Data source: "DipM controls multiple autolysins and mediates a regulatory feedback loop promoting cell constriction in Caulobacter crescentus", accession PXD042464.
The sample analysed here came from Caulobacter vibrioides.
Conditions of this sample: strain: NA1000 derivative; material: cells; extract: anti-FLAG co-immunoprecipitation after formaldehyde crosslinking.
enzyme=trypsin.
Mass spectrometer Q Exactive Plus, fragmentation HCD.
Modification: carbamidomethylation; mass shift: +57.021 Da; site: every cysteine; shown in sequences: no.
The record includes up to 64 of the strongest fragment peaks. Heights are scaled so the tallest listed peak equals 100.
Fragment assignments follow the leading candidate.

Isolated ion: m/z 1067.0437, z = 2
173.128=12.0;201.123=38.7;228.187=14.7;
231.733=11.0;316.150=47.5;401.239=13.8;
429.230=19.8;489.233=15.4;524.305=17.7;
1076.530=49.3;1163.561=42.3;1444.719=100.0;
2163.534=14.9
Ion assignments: 173.128: a2, 201.123: b2, 316.150: b3, 401.239: a4, 429.230: b4, 524.305: b5-H2O, 1076.530: y10, 1163.561: y11
Rank 1: SIDILM[Oxidation]PALSPTMEEGTLAK - 90%
Modifications: oxidation on M6
Calculated mass: 2132.0745 Da
Intensity explained: 61%
Bond coverage: 5 of 19
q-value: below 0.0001
Neutral mass: 2132.073 Da
Order not shown by the fragments: S1-I2, L5-L9, P11-K20